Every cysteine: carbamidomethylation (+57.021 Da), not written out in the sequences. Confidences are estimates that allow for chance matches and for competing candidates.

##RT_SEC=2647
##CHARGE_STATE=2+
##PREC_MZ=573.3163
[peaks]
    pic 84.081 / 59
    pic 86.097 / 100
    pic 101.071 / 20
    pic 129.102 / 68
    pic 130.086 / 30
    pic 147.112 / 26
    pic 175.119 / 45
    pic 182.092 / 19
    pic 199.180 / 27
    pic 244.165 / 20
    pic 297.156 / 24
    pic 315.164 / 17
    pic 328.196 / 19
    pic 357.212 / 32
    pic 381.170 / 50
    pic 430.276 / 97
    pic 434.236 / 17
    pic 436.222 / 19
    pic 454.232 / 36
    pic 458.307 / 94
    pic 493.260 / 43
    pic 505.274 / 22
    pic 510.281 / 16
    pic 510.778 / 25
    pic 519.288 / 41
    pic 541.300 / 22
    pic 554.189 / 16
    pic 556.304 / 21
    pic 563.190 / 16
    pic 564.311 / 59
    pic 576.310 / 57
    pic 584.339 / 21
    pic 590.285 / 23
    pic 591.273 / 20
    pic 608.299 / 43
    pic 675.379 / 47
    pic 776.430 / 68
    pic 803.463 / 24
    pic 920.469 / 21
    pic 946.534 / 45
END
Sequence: QAGLTVAATASR
Assignment confidence: 99%
Formula: C47H84N16O17 | Calculated mass: 1144.6200 Da | Share of listed intensity explained: 38% | Cleavages seen: 7 of 11 | From protein: Zinc-type alcohol dehydrogenase-like protein (BATR1942_01760, A0ABM5LU97) | Neutral mass: 1144.618 Da | Residues the ladder does not order: Q1-A2, G3-L4, T9-S11
Ion assignments: 175.119: y_1+, 434.236: y_4+, 505.274: y_5+, 576.310: y_6+, 675.379: y_7+, 776.430: y_8+, 946.534: y_10+, 182.092: b_2-H2O+, 454.232: b_5-NH3+, 101.071: a_1+, 564.311: precursor-H2O++, 315.164: internal AATA, 86.097: imm. L/I

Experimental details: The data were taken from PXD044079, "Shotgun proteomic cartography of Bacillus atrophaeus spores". The sample analysed here came from Bacillus atrophaeus ATCC 9372. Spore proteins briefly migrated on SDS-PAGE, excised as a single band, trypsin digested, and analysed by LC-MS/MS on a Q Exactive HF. Conditions of this sample: strain: ATCC 9372; material: spores; extract: SDS-PAGE single band, trypsin digest. The protein sample was treated with trypsin for digestion. The peptides were measured on Q Exactive HF.